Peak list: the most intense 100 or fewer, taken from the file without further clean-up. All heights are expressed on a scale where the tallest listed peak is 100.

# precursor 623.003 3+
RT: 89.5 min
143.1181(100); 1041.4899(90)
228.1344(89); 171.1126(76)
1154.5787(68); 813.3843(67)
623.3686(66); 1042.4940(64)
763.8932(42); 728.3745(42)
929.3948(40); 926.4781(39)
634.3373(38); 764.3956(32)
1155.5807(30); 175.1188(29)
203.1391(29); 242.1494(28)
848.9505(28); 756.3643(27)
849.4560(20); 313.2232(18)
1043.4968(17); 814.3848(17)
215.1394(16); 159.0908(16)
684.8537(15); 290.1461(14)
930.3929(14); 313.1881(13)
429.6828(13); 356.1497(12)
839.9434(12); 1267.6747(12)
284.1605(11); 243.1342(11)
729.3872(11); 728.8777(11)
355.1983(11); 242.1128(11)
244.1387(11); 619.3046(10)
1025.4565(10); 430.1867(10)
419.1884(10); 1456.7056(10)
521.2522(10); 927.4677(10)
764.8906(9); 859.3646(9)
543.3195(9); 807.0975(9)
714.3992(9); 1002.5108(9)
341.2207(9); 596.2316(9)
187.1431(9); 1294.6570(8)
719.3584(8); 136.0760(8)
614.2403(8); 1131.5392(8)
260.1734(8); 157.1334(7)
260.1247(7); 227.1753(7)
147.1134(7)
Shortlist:
#1 VAGLASTLIDLGHTVEDR | 0.99
Molecular formula: C80H135N23O28
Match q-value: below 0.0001
Order taken from the database: V1-A2, D10-L11, T14-V15
Fragment annotation: 143.1181 [a2], 171.1126 [b2], 175.1188 [y1], 187.1431 [internal TL-CO], 215.1394 [internal TL], 227.1753 [internal LI], 228.1344 [b3], 242.1128 [internal AST-H2O], 242.1494 [internal AGL], 260.1247 [internal AST], 290.1461 [y2], 313.1881 [internal AGLA], 313.2232 [a4], 341.2207 [b4], 419.1884 [y3], 521.2522 [y9^2], 619.3046 [y5], 634.3373 [y11^2], 684.8537 [y12^2], 728.3745 [y13^2], 728.8777 [y13^2 iso1], 756.3643 [y6], 763.8932 [y14^2], 764.3956 [y14^2 iso1], 764.8906 [y14^2 iso2], 813.3843 [y7], 814.3848 [y7 iso1], 839.9434 [y16-H2O^2], 848.9505 [y16^2], 849.4560 [y16^2 iso1], 1041.4899 [y9], 1042.4940 [y9 iso1], 1043.4968 [y9 iso2], 1154.5787 [y10], 1155.5807 [y10 iso1], 1267.6747 [y11]

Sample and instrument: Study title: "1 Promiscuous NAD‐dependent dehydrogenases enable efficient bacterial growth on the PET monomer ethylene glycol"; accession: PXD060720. Origin (species): Paracoccus denitrificans SD1. Sample conditions: material: cells. Protease for the digest: trypsin. Instrument used: Orbitrap Exploris 480. Fragmentation used: HCD.